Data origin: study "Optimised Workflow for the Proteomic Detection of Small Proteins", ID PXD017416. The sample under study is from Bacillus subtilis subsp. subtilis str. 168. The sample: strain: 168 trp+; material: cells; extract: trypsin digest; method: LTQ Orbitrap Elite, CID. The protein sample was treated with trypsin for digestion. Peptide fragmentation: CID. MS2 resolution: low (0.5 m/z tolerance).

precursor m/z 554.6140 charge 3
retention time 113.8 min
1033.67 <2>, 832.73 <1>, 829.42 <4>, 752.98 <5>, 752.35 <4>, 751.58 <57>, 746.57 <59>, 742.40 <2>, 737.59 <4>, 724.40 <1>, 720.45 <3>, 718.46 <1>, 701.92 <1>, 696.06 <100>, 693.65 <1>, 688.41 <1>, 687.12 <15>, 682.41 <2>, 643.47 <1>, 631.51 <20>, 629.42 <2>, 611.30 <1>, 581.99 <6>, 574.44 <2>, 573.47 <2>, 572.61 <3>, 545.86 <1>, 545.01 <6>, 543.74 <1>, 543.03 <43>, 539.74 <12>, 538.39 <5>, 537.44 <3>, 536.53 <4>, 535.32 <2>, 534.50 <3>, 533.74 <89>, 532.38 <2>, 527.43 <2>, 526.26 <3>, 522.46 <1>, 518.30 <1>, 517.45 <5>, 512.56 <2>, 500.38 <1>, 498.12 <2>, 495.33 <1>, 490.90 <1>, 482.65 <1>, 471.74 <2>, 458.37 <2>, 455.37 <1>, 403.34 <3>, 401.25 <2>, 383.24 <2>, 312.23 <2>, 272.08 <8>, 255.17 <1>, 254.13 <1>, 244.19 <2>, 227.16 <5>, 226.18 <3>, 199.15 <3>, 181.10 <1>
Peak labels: 312.23 is y2; 829.42 is y6; 517.45 is y8++; 581.99 is y9++; 631.51 is y10++; 696.06 is y11++; 746.57 is y12++; 272.08 is b2; 401.25 is b3; 687.12 is y11-H2O++
Putative peptide: [Carbamidomethyl]-LTEVEGFEQFLHR (confidence 80%)
Observed mass: 1660.820 Da